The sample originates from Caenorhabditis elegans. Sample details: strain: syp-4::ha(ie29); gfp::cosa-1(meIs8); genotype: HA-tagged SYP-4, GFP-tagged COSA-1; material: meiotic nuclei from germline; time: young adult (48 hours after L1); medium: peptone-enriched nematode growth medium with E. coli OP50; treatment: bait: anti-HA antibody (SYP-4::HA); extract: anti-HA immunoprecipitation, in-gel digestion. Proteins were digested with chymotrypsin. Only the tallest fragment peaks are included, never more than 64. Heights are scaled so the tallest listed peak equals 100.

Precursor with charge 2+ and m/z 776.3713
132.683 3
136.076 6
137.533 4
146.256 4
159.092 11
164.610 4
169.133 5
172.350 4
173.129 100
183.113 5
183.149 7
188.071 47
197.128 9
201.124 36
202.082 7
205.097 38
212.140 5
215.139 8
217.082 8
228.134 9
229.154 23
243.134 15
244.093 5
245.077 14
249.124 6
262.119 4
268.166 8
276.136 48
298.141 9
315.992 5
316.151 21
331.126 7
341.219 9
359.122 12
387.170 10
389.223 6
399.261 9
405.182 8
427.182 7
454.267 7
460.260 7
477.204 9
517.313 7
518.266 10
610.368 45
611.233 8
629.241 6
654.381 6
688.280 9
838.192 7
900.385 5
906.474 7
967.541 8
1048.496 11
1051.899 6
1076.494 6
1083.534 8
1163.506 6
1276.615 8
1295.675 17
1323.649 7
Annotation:
mz,ion
205.097,y1 +W
276.136,y2 +A
389.223,y3 +I
517.313,y4 +K
906.474,y7 +LEM[Oxidation]
201.124,b2 +SL
316.151,b3 +D
1276.615,b11
183.113,b2-H2O
298.141,b3-H2O
427.182,b4-H2O
629.241,b6-NH3
173.129,a2
202.082,int. NS
215.139,int. LE-CO
217.082,int. DE-CO
243.134,int. LE
244.093,int. EN
245.077,int. DE
331.126,int. ENS
359.122,int. DEN
387.170,int. EM[Oxidation]K-H2O
405.182,int. EM[Oxidation]K
460.260,int. M[Oxidation]KIA
477.204,int. SLEM[Oxidation]
518.266,int. LEM[Oxidation]K
159.092,imm W
Proposed sequence: SLDENSLEM[Oxidation]KIAW
Conf.: 99%
Elemental formula: C67H106N16O24S
Theoretical neutral mass: 1550.7287 Da
Matched intensity: 57%
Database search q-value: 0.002
Source protein: Small ribosomal subunit protein uS15m (mrps-15, Q9NAP9)
Protein's organism: Caenorhabditis elegans
Observed mass: 1550.728 Da
Termini: one end was not made by the enzyme
Order taken from the database: S1-L2, E4-S6, L7-M9